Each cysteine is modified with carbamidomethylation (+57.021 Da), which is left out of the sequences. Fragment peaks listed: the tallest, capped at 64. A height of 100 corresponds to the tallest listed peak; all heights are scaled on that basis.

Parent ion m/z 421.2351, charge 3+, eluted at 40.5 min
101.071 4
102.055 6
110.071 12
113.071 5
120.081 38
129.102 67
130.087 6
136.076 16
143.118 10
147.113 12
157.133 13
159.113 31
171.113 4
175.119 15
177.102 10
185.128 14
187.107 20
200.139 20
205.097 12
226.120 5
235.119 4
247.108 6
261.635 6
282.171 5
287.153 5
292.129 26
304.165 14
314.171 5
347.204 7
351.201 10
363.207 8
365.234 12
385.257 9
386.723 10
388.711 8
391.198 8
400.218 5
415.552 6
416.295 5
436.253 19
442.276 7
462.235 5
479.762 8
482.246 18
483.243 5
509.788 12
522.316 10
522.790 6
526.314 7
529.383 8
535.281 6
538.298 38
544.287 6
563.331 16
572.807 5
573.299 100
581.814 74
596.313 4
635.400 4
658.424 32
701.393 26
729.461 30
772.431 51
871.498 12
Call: VSGFVAKPETAR
Est. probability: 99%
PTMs: none
Formula: C56H92N16O17
Calculated mass: 1260.6826 Da
Share of listed intensity explained: 60%
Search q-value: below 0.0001
Species: Bacteroides intestinalis
Order not fixed by the main ion series: P8-E9, T10-A11
Marked peaks: 175.119 [y1] | 347.204 [y3] | 573.299 [y5] | 287.153 [y5^2] | 701.393 [y6] | 351.201 [y6^2] | 772.431 [y7] | 386.723 [y7^2] | 871.498 [y8] | 436.253 [y8^2] | 509.788 [y9^2] | 538.298 [y10^2] | 581.814 [y11^2] | 187.107 [b2] | 391.198 [b4] | 544.287 [b11^2] | 572.807 [y11-H2O^2] | 226.120 [b3-H2O] | 159.113 [a2] | 143.118 [internal-VA-CO] | 171.113 [internal-VA] | 177.102 [internal-GF-CO] | 200.139 [internal-AK] | 205.097 [internal-GF] | 292.129 [internal-SGF] | 304.165 [internal-GFV] | 102.055 [immonium E] | 120.081 [immonium F]

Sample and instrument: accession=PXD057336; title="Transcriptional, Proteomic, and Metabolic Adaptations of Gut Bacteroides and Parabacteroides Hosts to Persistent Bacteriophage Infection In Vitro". Digested with trypsin. The measurements used Orbitrap Exploris 480 as the mass spectrometer and HCD for fragmentation.